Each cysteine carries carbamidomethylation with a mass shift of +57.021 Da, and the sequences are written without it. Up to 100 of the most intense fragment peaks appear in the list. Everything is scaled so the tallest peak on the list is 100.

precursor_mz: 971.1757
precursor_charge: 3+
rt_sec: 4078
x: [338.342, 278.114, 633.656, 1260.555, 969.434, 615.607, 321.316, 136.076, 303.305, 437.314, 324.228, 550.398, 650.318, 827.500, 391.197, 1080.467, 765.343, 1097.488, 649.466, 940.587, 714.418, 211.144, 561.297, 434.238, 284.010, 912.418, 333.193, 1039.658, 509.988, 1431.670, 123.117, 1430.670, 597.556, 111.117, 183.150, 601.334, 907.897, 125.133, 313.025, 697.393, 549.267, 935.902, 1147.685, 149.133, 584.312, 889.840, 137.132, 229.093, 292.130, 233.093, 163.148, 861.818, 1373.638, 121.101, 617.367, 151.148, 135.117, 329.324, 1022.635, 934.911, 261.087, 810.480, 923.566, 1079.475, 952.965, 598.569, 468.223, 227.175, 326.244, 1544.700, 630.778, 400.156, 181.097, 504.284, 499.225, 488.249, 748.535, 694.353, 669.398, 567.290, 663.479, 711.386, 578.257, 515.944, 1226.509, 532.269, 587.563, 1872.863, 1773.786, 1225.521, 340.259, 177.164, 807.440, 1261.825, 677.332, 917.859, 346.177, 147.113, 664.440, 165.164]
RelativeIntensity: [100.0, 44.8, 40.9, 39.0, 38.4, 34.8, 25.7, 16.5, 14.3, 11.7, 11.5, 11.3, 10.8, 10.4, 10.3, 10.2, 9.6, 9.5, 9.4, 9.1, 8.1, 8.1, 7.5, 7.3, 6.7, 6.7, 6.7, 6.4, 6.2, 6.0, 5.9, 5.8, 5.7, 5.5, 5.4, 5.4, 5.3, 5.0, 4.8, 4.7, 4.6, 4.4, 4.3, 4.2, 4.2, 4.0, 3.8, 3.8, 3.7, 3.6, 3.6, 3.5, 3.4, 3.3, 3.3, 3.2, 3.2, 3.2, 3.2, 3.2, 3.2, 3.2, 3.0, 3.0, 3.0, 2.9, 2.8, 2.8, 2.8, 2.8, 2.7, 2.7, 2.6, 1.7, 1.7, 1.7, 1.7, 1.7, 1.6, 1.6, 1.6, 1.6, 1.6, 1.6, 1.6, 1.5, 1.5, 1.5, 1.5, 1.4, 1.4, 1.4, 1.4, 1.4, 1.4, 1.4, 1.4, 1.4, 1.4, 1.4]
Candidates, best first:
1. YNLPIILLVVNNNGIYQGFDTDTWK selected as M+1, 85%
2. something unlisted, 15%
Formula: C136H204N32O39; Protein: 2-hydroxyacyl-CoA lyase 1 (HACL1, Q9UJ83); Position in protein: 471-495; Protein's organism: Homo sapiens; Measured neutral mass: 2910.505 Da (M+1 peak)
Marked peaks: 136.076: imm Y, 147.113: y1, 261.087: b2-NH3, 278.114: b2, 324.228: internal LPI, 326.244: internal LLV, 333.193: y2, 340.259: internal IIL, 391.197: b3, 400.156: internal NNNG, 434.238: y3, 437.314: internal LPII, 488.249: b4, 549.267: y4, 550.398: internal PIILL, 584.312: b5-NH3, 601.334: b5, 630.778: y10(2+), 649.466: internal PIILLV, 650.318: y5, 697.393: b6-NH3, 714.418: b6, 765.343: y6, 810.480: b7-NH3, 827.500: b7, 912.418: y7, 923.566: b8-NH3, 940.587: b8, 969.434: y8, 1022.635: b9-NH3, 1039.658: b9, 1079.475: y9-H2O, 1080.467: y9-NH3, 1097.488: y9, 1260.555: y10, 1373.638: y11, 1430.670: y12, 1431.670: y12 iso1, 1544.700: y13

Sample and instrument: Sampled organism(s): Homo sapiens. The proteins were cleaved with trypsin. Spectra were acquired by HCD fragmentation.